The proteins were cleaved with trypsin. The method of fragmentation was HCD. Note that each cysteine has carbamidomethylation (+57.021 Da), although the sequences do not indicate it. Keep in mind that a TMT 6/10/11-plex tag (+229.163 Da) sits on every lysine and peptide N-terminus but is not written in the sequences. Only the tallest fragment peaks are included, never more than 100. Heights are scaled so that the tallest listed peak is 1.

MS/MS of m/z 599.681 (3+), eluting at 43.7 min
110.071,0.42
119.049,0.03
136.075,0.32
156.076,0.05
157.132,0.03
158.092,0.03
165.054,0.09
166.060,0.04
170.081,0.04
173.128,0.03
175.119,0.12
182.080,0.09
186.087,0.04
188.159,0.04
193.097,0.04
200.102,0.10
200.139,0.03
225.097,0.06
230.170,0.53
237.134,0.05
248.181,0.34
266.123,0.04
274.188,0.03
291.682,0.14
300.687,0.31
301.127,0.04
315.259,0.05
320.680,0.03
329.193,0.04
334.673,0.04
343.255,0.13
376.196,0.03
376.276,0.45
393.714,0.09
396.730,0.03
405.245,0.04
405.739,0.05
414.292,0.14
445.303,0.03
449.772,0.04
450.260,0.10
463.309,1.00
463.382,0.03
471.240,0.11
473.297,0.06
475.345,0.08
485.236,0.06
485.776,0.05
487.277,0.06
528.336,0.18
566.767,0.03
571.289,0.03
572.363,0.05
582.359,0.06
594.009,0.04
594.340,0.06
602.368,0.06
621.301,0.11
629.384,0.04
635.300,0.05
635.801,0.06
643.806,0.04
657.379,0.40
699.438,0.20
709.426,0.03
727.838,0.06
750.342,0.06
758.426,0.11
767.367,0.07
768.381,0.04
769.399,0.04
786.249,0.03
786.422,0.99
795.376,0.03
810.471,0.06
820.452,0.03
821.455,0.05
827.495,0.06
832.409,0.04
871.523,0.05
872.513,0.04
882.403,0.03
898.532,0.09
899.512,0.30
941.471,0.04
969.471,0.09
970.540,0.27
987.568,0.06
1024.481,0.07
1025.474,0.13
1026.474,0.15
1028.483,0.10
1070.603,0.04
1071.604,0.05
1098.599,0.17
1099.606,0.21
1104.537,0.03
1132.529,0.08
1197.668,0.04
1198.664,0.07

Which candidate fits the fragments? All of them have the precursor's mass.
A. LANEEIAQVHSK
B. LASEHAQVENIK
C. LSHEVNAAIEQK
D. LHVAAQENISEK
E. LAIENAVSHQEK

A = LANEEIAQVHSK. Looking at matched b and y ions, we get 16 for A, 3 for B, 2 for C, 2 for D and 3 for E.

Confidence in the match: 0.99
Fragment ions: 110.07 is H immonium | 158.09 is internal-AN-CO | 186.09 is internal-AN | 200.10 is internal-AQ | 225.10 is internal-HS | 230.17 is whole tag | 237.13 is internal-VH | 291.68 is y3-H2O 2+ | 300.69 is y3 2+ | 315.26 is a1 | 343.26 is b1 | 376.28 is y1 | 405.25 is y5-H2O 2+ | 405.74 is y5-NH3 2+ | 414.29 is b2 | 449.77 is y6 2+ | 463.31 is y2 | 528.34 is b3 | 582.36 is y3-H2O | 594.01 is precursor-NH3 3+ | 594.34 is precursor-NH3 3+ 13C | 629.38 is a4 | 657.38 is b4 | 699.44 is y4 | 758.43 is a5 | 769.40 is b5-NH3 | 786.42 is b5 | 810.47 is y5-NH3 | 827.50 is y5 | 898.53 is y6 | 899.51 is b6 | 970.54 is b7 | 1070.60 is a8 | 1071.60 is a8 13C | 1098.60 is b8 | 1099.61 is b8 13C | 1197.67 is b9